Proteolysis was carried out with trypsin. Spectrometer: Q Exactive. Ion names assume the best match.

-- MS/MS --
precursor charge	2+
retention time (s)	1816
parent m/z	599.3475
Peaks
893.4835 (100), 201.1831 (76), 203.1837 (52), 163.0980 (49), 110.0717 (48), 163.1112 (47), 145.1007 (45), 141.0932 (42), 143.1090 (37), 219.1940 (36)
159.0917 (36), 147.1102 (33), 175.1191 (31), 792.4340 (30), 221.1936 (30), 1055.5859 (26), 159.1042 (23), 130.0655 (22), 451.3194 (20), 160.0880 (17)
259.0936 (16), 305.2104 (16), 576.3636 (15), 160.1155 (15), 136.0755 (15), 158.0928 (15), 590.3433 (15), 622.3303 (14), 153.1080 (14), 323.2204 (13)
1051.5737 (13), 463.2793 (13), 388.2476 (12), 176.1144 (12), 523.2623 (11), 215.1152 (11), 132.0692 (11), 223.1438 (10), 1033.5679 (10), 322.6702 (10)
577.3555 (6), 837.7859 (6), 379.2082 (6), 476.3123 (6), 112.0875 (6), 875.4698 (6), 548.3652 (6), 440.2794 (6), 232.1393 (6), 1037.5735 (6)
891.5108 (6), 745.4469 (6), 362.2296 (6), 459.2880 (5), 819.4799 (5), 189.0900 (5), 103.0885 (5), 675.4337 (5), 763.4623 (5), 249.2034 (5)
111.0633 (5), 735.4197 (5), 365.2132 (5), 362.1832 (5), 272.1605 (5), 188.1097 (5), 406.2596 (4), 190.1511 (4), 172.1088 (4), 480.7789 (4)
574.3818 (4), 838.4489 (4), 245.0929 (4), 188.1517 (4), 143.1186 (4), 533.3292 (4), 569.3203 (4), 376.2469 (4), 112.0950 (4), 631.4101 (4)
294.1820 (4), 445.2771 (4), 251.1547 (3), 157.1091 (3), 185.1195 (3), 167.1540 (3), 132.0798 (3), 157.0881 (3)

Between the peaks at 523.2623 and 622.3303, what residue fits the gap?
The gap comes to 99.0680. The residue that fits is valine (V), residue mass 99.0684.

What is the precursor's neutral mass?
From (m/z − 1.00728) × 2 we get 1196.680 Da.

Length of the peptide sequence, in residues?
Residues: 9.

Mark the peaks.
175.1191,y1
792.4340,y8
305.2104,cleaved tag
576.3636,b3
158.0928,y1-NH3
590.3433,precursor-H2O++
622.3303,y6
463.2793,b2
523.2623,y5
215.1152,y2-NH3
379.2082,y3
112.0875,R-NH3 immonium
548.3652,a3
232.1393,y2
819.4799,b6
675.4337,b4
735.4197,y7
362.1832,y3-NH3
406.2596,b1
157.1091,y1-H2O

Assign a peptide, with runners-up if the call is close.
* (+304.21)-TGIVSGFGR	confident

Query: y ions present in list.
y1, y2, y3, y5, y6, y7 and y8.

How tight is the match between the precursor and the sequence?
Compared with the calculated m/z (599.3483), the error amounts to -1.3 ppm.

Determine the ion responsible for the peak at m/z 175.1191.
m/z: 175.1191 | Ion: y1 | Description: the last residue (R), charge 1+